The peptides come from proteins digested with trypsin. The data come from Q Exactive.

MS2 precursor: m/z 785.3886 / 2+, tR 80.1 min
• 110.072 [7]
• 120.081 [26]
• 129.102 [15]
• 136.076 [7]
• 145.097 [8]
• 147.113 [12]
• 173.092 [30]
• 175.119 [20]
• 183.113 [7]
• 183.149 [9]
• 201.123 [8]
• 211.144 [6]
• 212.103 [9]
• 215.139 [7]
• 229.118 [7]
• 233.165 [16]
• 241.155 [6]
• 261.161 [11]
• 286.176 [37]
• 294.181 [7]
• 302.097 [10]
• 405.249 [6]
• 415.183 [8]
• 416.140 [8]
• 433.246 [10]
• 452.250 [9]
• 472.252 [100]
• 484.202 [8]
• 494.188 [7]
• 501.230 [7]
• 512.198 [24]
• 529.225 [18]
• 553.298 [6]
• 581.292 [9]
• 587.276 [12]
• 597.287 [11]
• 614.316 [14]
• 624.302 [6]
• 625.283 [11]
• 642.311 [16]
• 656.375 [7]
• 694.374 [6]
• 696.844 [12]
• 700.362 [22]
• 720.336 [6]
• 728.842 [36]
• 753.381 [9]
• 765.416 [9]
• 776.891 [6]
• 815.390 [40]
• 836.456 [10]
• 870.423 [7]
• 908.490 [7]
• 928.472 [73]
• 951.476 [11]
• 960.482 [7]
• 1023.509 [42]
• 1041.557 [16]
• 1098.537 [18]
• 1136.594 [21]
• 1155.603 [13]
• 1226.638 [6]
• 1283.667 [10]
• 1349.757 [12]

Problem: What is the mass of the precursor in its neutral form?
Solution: The neutral mass is 1568.763 Da, from (m/z − 1.00728) × 2.

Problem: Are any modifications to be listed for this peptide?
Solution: Affirmative: oxidation on M4.

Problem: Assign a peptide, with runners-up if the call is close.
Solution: IPNM[+15.9949]FDAAIEGTFK
Probability: 0.90

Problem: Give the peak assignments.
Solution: y1 = 147.11, y2 = 294.18, y4 = 452.25, y5 = 581.29, y6 = 694.37, y7 = 765.42, y8 = 836.46, y9 = 951.48, y10 = 1098.54, y13^2+ = 728.84, b2 = 211.14, y1-H2O = 129.10, y13-CH4SO^2+ = 696.84, y13-NH3^2+ = 720.34, a2 = 183.15, parent-CH4SO^2+ = 753.38, imm(F) = 120.08
Probable co-eluting peptide: TALFIDGANLYATAK [z=2] - b2 = 173.09, b3 = 286.18, b4 = 433.25, y5 = 553.30, y10 = 1023.51, y11 = 1136.59, y12 = 1283.67